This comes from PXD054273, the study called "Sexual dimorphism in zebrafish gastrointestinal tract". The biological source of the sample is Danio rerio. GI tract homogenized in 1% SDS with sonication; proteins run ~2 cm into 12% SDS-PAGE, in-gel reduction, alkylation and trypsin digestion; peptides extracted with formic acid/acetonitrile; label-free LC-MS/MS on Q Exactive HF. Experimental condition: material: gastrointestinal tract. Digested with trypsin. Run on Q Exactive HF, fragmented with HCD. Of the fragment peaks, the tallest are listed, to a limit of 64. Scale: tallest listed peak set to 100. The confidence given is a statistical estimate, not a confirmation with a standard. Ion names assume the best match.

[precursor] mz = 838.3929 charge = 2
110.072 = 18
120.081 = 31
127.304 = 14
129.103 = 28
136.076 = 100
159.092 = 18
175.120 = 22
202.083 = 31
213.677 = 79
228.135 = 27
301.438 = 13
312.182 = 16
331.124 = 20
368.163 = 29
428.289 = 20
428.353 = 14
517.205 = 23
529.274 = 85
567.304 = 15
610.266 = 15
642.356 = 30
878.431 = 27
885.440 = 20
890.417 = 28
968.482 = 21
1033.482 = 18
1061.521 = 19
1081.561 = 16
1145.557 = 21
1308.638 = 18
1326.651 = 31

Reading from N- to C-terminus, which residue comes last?
Residue: arginine (R).

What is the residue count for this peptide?
Residues: 13.

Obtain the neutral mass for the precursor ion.
A neutral mass of 1674.771 Da follows from (m/z − 1.00728) × 2.

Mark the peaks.
m/z 175.120: y1
m/z 529.274: y4
m/z 642.356: y5
m/z 885.440: y7
m/z 1145.557: y9
m/z 1308.638: y10
m/z 368.163: b3
m/z 968.482: y8-CH4SO
m/z 1081.561: y9-CH4SO
m/z 120.081: imm. F
m/z 136.076: imm. Y

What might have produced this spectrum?
GFYYLM[+15.9949]NELPQER
Estimated confidence: very high, 99%